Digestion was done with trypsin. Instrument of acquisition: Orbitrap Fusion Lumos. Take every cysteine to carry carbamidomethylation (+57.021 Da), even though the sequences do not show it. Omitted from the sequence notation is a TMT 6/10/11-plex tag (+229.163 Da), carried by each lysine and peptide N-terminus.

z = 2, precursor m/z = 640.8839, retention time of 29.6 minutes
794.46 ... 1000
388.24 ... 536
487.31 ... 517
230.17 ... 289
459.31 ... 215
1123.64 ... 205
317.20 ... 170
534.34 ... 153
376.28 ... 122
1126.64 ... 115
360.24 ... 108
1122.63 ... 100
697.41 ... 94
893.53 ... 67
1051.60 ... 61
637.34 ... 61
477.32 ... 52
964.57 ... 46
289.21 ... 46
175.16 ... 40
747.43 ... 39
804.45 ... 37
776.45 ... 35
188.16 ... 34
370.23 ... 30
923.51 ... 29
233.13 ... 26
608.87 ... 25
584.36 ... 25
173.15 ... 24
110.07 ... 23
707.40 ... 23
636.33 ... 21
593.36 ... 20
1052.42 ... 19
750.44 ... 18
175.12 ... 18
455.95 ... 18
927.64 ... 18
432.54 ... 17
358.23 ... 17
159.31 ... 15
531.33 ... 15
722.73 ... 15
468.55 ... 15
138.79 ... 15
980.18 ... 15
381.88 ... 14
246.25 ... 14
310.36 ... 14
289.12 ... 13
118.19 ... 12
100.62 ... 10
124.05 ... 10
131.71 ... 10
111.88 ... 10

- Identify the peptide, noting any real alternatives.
    SAVPYGTK: near certain

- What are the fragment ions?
  tag ion: 230.17
a1: 289.21
b1: 317.20
a2: 360.24
b2-H2O: 370.23
y1: 376.28
b2: 388.24
a3: 459.31
y2: 477.32
b3: 487.31
y3: 534.34
b4: 584.36
y4: 697.41
b5: 747.43
y5-H2O: 776.45
y5: 794.46
b6: 804.45
y6: 893.53
y7: 964.57

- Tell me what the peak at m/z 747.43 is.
  Ion: b5. m/z: 747.43. Corresponds to the first 5 residues (SAVPY), charge 1+.

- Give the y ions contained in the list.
  y1, y2, y3, y4, y5, y6 and y7.

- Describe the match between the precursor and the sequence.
  The calculated value is m/z 640.8844, and the resulting error is -0.7 ppm.

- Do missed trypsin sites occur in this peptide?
  There are none.